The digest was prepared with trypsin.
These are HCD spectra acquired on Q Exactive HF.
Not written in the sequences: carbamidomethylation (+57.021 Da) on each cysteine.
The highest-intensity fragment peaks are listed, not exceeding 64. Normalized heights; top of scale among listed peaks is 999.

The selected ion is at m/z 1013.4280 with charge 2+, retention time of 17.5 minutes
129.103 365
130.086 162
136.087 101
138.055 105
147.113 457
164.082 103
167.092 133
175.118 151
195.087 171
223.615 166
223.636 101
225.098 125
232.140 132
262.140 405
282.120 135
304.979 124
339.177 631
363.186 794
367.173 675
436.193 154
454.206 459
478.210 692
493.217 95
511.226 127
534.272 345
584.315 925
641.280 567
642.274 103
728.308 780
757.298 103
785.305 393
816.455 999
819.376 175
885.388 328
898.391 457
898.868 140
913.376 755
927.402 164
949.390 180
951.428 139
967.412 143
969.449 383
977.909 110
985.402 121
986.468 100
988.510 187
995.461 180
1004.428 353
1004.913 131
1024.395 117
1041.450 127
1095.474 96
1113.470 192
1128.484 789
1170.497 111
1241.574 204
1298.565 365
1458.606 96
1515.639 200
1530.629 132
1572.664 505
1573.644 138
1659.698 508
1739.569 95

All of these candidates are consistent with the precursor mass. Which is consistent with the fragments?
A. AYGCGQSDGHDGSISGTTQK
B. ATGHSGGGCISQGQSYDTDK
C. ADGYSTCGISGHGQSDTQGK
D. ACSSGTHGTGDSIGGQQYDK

The answer is B. b and y ions with a match: 2 for A, 27 for B, 2 for C and 4 for D.

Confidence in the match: 99%
Peak identities: {"363.186": "y3", "1128.484": "y10", "728.308": "y6", "913.376": "y8", "478.210": "y4", "367.173": "b4", "339.177": "a4", "641.280": "y5", "1659.698": "y16", "1572.664": "y15", "454.206": "b5", "147.113": "y1", "898.391": "b10", "262.140": "y2", "785.305": "b9", "1298.565": "b14", "129.103": "y1-H2O", "1004.428": "prec-H2O++", "1241.574": "y11", "1515.639": "y14", "1113.470": "b12", "195.087": "GH internal", "927.402": "y18++", "130.086": "y1-NH3", "436.193": "b5-H2O", "967.412": "b11-H2O", "898.868": "y17++", "282.120": "GHS internal", "167.092": "GH-CO internal", "1530.629": "b16-H2O", "1004.913": "prec-NH3++", "1041.450": "y9", "511.226": "b6", "225.098": "HS internal", "985.402": "b11", "1170.497": "b13", "977.909": "y19++", "1095.474": "b12-H2O", "1458.606": "y13", "493.217": "b11++"}